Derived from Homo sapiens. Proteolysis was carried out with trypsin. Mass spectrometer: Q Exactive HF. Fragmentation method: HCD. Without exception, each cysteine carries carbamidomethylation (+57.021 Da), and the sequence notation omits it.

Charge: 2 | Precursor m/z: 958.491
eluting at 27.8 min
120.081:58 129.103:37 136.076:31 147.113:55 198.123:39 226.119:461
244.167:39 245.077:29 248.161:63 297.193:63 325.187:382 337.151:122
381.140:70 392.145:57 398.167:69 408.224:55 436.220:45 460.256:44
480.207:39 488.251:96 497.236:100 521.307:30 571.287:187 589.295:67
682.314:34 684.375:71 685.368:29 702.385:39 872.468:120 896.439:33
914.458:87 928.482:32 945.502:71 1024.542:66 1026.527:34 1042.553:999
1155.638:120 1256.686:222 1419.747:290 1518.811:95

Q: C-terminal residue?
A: The residue is lysine (K).

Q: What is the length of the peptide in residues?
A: 16 residues long.

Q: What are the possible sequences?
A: (+43.01)-EPQVYTLPPSRDELTK, very likely, 85%

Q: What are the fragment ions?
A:
147.11,y1
248.16,y2
945.50,y8
1042.55,y9
1155.64,y10
1256.69,y11
1419.75,y12
1518.81,y13
872.47,y15++
398.17,b3
497.24,b4
129.10,y1-H2O
928.48,y8-NH3
1024.54,y9-H2O
381.14,b3-NH3
480.21,b4-NH3
198.12,internal-PQ-CO
226.12,internal-PQ
245.08,internal-DE
325.19,internal-PQV
488.25,internal-PQVY
589.30,internal-PQVYT
682.31,internal-PPSRDE
702.39,internal-PQVYTL
136.08,imm Y

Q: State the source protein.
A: Immunoglobulin gamma-1 heavy chain (P0DOX5), residues 347 to 362; it is shared, with other genes numbering 1.

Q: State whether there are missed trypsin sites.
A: missed=1; after R11.

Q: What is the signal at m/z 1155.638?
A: The peak at m/z 1155.638 belongs to y10, i.e. the last 10 residues (LPPSRDELTK), charge 1+.

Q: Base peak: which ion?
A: For m/z 1042.553, the assignment is y9: the last 9 residues (PPSRDELTK), charge 1+.